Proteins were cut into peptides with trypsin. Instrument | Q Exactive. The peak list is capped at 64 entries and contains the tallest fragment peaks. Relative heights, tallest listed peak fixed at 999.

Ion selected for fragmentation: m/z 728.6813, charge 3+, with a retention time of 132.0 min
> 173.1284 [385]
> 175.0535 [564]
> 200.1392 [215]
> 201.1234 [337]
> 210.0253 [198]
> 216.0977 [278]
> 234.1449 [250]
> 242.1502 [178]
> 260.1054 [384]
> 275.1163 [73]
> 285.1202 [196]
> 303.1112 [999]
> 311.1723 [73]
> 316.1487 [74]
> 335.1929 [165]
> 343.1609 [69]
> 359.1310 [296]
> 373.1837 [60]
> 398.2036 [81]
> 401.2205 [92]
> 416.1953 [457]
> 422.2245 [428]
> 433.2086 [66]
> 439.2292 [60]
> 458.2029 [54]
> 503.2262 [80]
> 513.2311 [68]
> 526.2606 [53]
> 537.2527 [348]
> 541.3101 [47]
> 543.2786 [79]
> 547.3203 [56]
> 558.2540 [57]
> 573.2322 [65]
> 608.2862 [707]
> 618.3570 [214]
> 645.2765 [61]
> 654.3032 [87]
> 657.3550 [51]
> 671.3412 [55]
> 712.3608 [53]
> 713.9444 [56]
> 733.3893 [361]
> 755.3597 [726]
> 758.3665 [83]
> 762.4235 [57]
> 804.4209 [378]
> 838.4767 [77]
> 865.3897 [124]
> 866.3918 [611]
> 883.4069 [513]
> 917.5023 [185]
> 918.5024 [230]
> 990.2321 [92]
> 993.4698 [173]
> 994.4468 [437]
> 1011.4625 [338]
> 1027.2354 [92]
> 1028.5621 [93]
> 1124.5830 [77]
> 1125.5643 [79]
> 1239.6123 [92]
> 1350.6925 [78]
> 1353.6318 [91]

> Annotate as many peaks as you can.
- internal LS-CO, 173.1284
- b1, 175.0535
- internal LS, 201.1234
- internal SQ, 216.0977
- y2, 234.1449
- internal QL, 242.1502
- a2, 275.1163
- b2, 303.1112
- internal SLD, 316.1487
- y3, 335.1929
- internal LDN, 343.1609
- b3, 416.1953
- y4, 422.2245
- y8-H2O 2+, 433.2086
- b4, 503.2262
- y5, 537.2527
- y6, 608.2862
- y7, 755.3597
- y8-H2O, 865.3897
- y8-NH3, 866.3918
- y8, 883.4069
- y9-H2O, 993.4698
- y9-NH3, 994.4468
- y9, 1011.4625
- y12, 1353.6318

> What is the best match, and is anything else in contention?
(+43.01)-MQLSQSLDNLQQFADSTSK
ID confidence: 90%

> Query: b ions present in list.
b1, b2, b3 and b4.

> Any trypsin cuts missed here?
Missed cleavages: none.

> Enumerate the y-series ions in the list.
y2, y3, y4, y5, y6, y7, y8, y9 and y12.